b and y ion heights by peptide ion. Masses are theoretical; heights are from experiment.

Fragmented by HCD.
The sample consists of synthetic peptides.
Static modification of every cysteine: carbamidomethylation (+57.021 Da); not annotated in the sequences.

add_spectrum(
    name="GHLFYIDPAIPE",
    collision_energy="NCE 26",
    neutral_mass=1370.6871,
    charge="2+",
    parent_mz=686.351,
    msms={
    148.060: (1, "y1"),
    195.088: (1, "b2"),
    245.113: (100, "y2"),
    308.172: (2, "b3"),
    358.197: (1, "y3"),
    423.711: (1, "b7^2+"),
    455.240: (2, "b4"),
    472.237: (2, "b8^2+"),
    507.756: (1, "b9^2+"),
    526.287: (1, "y5"),
    564.298: (1, "b10^2+"),
    618.303: (4, "b5"),
    731.388: (7, "b6"),
    846.414: (13, "b7"),
    943.467: (1, "b8"),
    1014.504: (14, "b9"),
    1127.588: (32, "b10")
}
)

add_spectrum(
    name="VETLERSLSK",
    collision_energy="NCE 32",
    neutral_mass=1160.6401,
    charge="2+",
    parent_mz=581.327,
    msms={
    147.113: (21, "y1"),
    229.118: (55, "b2"),
    234.145: (29, "y2"),
    330.166: (15, "b3"),
    347.229: (2, "y3"),
    364.701: (1, "b6^2+"),
    408.217: (1, "b7^2+"),
    416.748: (4, "y7^2+"),
    434.261: (4, "y4"),
    443.250: (1, "b4"),
    467.272: (58, "y8^2+"),
    508.275: (1, "b9^2+"),
    531.793: (42, "y9^2+"),
    590.362: (14, "y5"),
    719.405: (26, "y6"),
    728.394: (4, "b6"),
    815.426: (8, "b7"),
    832.489: (26, "y7"),
    928.510: (21, "b8"),
    933.536: (100, "y8"),
    1015.542: (18, "b9"),
    1062.579: (25, "y9")
}
)

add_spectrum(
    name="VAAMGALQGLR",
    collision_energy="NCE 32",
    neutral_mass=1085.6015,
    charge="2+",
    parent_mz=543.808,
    msms={
    171.113: (49, "b2"),
    175.119: (5, "y1"),
    242.150: (45, "b3"),
    288.203: (1, "y2"),
    293.687: (1, "y5^2+"),
    345.224: (9, "y3"),
    357.716: (1, "y7^2+"),
    373.190: (2, "b4"),
    423.237: (7, "y8^2+"),
    430.212: (1, "b5"),
    458.755: (1, "y9^2+"),
    473.283: (15, "y4"),
    494.274: (1, "y10^2+"),
    501.249: (3, "b6"),
    586.367: (19, "y5"),
    614.333: (1, "b7"),
    657.404: (15, "y6"),
    714.426: (100, "y7"),
    742.392: (1, "b8"),
    845.466: (42, "y8"),
    916.503: (56, "y9"),
    987.540: (18, "y10")
}
)

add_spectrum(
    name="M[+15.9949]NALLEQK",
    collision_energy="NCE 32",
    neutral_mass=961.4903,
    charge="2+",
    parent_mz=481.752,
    msms={
    147.113: (32, "y1"),
    259.153: (6, "y4^2+"),
    262.086: (73, "b2"),
    275.171: (56, "y2"),
    315.695: (1, "y5^2+"),
    333.123: (68, "b3"),
    351.213: (1, "y6^2+"),
    404.214: (40, "y3"),
    446.207: (17, "b4"),
    517.298: (100, "y4"),
    559.291: (4, "b5"),
    630.382: (75, "y5"),
    688.333: (2, "b6"),
    701.419: (62, "y6"),
    815.462: (21, "y7")
}
)

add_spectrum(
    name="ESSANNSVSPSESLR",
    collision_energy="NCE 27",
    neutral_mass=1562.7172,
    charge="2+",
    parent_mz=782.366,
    msms={
    175.119: (5, "y1"),
    217.082: (2, "b2"),
    288.203: (3, "y2"),
    304.114: (4, "b3"),
    375.151: (3, "b4"),
    375.235: (9, "y3"),
    489.194: (4, "b5"),
    504.278: (2, "y4"),
    591.310: (3, "y5"),
    595.294: (2, "y11^2+"),
    603.237: (4, "b6"),
    630.813: (1, "y12^2+"),
    674.329: (3, "y13^2+"),
    688.362: (64, "y6"),
    690.269: (4, "b7"),
    717.845: (1, "y14^2+"),
    775.394: (100, "y7"),
    789.337: (3, "b8"),
    874.463: (27, "y8"),
    876.369: (2, "b9"),
    961.495: (24, "y9"),
    973.422: (1, "b10"),
    1075.538: (15, "y10"),
    1189.581: (12, "y11"),
    1260.618: (3, "y12"),
    1347.650: (1, "y13"),
    1389.613: (1, "b14")
}
)

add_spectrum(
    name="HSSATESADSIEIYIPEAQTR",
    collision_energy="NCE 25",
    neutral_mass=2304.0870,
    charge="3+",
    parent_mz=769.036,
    msms={
    175.119: (1, "y1"),
    225.098: (1, "b2"),
    276.167: (1, "y2"),
    350.648: (1, "b7^2+"),
    351.182: (18, "y6^2+"),
    383.167: (1, "b4"),
    386.167: (1, "b8^2+"),
    404.225: (1, "y3"),
    407.725: (3, "y7^2+"),
    443.680: (1, "b9^2+"),
    475.262: (3, "y4"),
    484.215: (1, "b5"),
    487.197: (6, "b10^2+"),
    489.256: (1, "y8^2+"),
    543.739: (7, "b11^2+"),
    545.798: (1, "y9^2+"),
    604.305: (2, "y5"),
    608.260: (32, "b12^2+"),
    610.320: (1, "y10^2+"),
    613.258: (3, "b6"),
    664.802: (26, "b13^2+"),
    700.290: (2, "b7"),
    701.358: (100, "y6"),
    746.334: (11, "b14^2+"),
    771.327: (2, "b8"),
    802.876: (2, "b15^2+"),
    814.442: (18, "y7"),
    886.354: (4, "b9"),
    973.386: (8, "b10"),
    977.505: (27, "y8"),
    1086.470: (5, "b11"),
    1090.589: (7, "y9"),
    1215.512: (25, "b12"),
    1219.632: (7, "y10"),
    1328.596: (10, "b13"),
    1332.716: (1, "y11"),
    1491.660: (7, "b14"),
    1604.744: (3, "b15")
}
)

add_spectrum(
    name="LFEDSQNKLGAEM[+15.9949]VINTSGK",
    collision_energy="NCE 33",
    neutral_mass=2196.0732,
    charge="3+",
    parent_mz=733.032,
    msms={
    147.113: (18, "y1"),
    204.134: (29, "y2"),
    261.160: (100, "b2"),
    291.166: (48, "y3"),
    390.202: (15, "b3"),
    392.214: (43, "y4"),
    433.226: (7, "y8^2+"),
    505.229: (8, "b4"),
    506.257: (100, "y5"),
    592.261: (4, "b5"),
    618.319: (4, "y12^2+"),
    619.341: (82, "y6"),
    682.366: (13, "y13^2+"),
    718.409: (45, "y7"),
    720.320: (4, "b6"),
    739.388: (17, "y14^2+"),
    803.417: (6, "y15^2+"),
    834.363: (5, "b7"),
    846.933: (33, "y16^2+"),
    865.445: (31, "y8"),
    904.446: (32, "y17^2+"),
    962.458: (13, "b8"),
    968.968: (67, "y18^2+"),
    994.487: (18, "y9"),
    1042.502: (23, "y19^2+"),
    1065.525: (12, "y10"),
    1075.542: (5, "b9"),
    1122.546: (55, "y11"),
    1132.563: (5, "b10"),
    1203.600: (4, "b11"),
    1235.630: (33, "y12"),
    1363.725: (7, "y13"),
    1477.768: (6, "y14")
}
)

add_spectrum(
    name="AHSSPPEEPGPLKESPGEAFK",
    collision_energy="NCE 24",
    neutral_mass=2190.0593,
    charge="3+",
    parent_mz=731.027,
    msms={
    147.113: (4, "y1"),
    209.103: (88, "b2"),
    294.181: (4, "y2"),
    296.135: (19, "b3"),
    365.218: (5, "y3"),
    383.167: (18, "b4"),
    466.709: (1, "b9^2+"),
    480.220: (1, "b5"),
    496.756: (1, "y9^2+"),
    600.288: (1, "b12^2+"),
    601.824: (3, "y11^2+"),
    630.335: (1, "y12^2+"),
    648.335: (3, "y6"),
    678.862: (43, "y13^2+"),
    706.315: (4, "b7"),
    728.857: (1, "b14^2+"),
    735.367: (4, "y7"),
    743.383: (7, "y14^2+"),
    772.373: (1, "b15^2+"),
    835.358: (13, "b8"),
    856.430: (6, "y16^2+"),
    864.410: (3, "y8"),
    904.957: (71, "y17^2+"),
    913.931: (2, "b18^2+"),
    948.473: (35, "y18^2+"),
    989.432: (2, "b10"),
    991.989: (100, "y19^2+"),
    992.505: (99, "y9"),
    1022.984: (2, "b20^2+"),
    1199.569: (1, "b12"),
    1202.642: (1, "y11"),
    1356.716: (4, "y13"),
    1711.854: (1, "y16")
}
)

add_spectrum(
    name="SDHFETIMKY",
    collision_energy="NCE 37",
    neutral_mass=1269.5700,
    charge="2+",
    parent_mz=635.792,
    msms={
    182.081: (17, "y1"),
    310.176: (46, "y2"),
    340.125: (100, "b3"),
    441.217: (7, "y3"),
    487.194: (42, "b4"),
    616.236: (49, "b5"),
    717.284: (59, "b6"),
    830.368: (13, "b7"),
    961.408: (4, "b8")
}
)

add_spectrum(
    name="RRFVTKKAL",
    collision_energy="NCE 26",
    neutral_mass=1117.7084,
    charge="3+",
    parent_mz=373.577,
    msms={
    132.102: (34, "y1"),
    157.108: (4, "b2^2+"),
    203.139: (23, "y2"),
    331.234: (4, "y3"),
    394.748: (24, "b6^2+"),
    403.760: (9, "y7^2+"),
    458.796: (100, "b7^2+"),
    494.314: (40, "b8^2+"),
    560.377: (4, "y5")
}
)

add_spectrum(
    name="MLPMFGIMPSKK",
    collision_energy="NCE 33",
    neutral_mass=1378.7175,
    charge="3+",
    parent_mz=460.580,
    msms={
    147.113: (8, "y1"),
    230.150: (10, "y4^2+"),
    245.132: (21, "b2"),
    275.208: (10, "y2"),
    295.670: (2, "y5^2+"),
    342.185: (3, "b3"),
    362.240: (9, "y3"),
    380.723: (1, "y7^2+"),
    454.257: (5, "y8^2+"),
    459.293: (100, "y4"),
    473.225: (1, "b4"),
    519.777: (4, "y9^2+"),
    568.304: (30, "y10^2+"),
    590.333: (26, "y5"),
    620.294: (1, "b5"),
    624.846: (1, "y11^2+"),
    677.315: (10, "b6"),
    703.417: (5, "y6"),
    760.439: (29, "y7"),
    790.399: (2, "b7"),
    907.507: (59, "y8"),
    1038.547: (19, "y9"),
    1135.600: (1, "y10")
}
)